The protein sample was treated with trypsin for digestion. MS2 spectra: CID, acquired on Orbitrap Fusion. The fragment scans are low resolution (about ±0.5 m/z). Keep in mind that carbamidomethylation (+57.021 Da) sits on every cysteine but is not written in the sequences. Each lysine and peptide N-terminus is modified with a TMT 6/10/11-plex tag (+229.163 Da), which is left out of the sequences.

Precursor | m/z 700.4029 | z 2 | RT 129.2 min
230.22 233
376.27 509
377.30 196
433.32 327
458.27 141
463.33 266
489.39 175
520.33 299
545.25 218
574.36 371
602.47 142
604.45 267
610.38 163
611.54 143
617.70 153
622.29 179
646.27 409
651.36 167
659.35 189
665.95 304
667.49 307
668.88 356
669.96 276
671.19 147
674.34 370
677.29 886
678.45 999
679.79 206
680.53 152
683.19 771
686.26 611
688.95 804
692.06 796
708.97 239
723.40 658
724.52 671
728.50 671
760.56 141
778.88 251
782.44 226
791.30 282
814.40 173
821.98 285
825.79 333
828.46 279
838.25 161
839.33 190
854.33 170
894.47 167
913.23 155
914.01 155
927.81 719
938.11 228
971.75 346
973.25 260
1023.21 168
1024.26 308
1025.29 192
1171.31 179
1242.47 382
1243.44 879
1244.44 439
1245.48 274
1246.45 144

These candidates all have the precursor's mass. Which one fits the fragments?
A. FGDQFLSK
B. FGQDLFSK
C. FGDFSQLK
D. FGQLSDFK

B, which is FGQDLFSK. Matched b and y ions stand at 7 for A, 9 for B, 6 for C and 5 for D.

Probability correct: 0.99
Fragment annotation:
y1 376.27
y2 463.33
b3-NH3 545.25
y3 610.38
b4-H2O 659.35
b4 677.29
y4 723.40
y5 838.25